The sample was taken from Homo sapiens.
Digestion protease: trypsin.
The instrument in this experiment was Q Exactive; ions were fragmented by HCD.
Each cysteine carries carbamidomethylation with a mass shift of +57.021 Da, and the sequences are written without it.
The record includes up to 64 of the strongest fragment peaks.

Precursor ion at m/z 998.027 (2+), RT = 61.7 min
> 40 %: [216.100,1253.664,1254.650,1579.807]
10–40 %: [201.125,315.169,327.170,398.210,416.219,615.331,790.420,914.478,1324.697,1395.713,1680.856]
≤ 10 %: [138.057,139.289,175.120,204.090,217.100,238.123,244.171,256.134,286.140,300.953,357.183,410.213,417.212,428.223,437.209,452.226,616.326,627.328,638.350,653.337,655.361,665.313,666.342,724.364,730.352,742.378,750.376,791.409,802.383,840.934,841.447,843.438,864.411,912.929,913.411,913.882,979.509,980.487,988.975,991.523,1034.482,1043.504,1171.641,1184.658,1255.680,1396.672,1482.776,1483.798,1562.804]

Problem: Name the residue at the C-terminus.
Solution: Arginine, i.e. R.

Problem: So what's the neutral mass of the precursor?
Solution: First m/z − 1.00728, then × 2: 1994.039 Da.

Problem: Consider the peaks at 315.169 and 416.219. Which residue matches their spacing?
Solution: Spacing 101.050 -> threonine (T), residue mass 101.048.

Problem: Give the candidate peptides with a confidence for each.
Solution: SQVTPSAAPLEALDGGTGPAR (prob. 0.99)

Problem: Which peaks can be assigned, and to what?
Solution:
ion	m/z
y(1)	175.120
VT internal	201.125
b(2)	216.100
TPS internal	286.140
b(3)	315.169
PSAA internal	327.170
TPSA internal	357.183
b(4)-H2O	398.210
b(4)	416.219
y(7)	615.331
y(13)²⁺	627.328
b(7)-H2O	653.337
b(8)-H2O	724.364
y(8)	730.352
b(8)	742.378
y(17)²⁺	790.420
y(18)²⁺	840.934
y(9)	843.438
y(10)	914.478
y(11)	1043.504
y(13)	1253.664
y(14)	1324.697
y(15)	1395.713
y(16)	1482.776
y(17)-NH3	1562.804
y(17)	1579.807
y(18)	1680.856

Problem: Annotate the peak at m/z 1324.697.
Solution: The annotation at m/z 1324.697 is y(14), which stands for the last 14 residues (APLEALDGGTGPAR), charge 1+.

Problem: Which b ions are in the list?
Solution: b2, b3, b4 and b8.